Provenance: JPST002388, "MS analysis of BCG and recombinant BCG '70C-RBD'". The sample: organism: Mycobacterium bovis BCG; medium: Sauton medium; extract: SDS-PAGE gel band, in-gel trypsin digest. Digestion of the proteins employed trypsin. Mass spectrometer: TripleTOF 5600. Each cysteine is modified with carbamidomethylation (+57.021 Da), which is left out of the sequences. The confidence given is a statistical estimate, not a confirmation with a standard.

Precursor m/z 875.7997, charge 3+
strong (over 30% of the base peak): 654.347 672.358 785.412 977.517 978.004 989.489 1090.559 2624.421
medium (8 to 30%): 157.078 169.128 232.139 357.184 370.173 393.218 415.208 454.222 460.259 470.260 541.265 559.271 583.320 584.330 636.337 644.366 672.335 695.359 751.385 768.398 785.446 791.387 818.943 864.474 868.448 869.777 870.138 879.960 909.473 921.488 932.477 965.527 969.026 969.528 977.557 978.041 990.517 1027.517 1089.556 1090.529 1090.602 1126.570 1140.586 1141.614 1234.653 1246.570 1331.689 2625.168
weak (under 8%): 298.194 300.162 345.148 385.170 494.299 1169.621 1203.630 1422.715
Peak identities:
232.14: y2
393.22: y7²⁺
454.22: internal PVEQ
460.26: y4
470.26: internal VEQL
494.30: internal PVTPV
541.27: b6-H2O
559.27: b6
644.37: a7
654.35: b7-H2O
672.36: b7
751.39: b8-H2O
768.40: y7-NH3
785.41: y7
868.45: b9
869.78: prec-H2O³⁺
870.14: prec-NH3³⁺
932.48: y8
969.03: y18-NH3²⁺
969.53: b10
977.52: y18²⁺
978.00: y18²⁺ iso1
989.49: y9
1090.56: y10
1203.63: y11
1331.69: y12
1422.72: b14
Leading candidate: TIADTGIPVTPVEQLTGFPEVLDGR, probability 99%
Mods: none
Molecular formula: C117H189N29O39
Calculated monoisotopic mass: 2624.3697 Da
Mass error: +2.9 ppm
Matched intensity: 54%
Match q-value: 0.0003
Precursor neutral mass: 2624.377 Da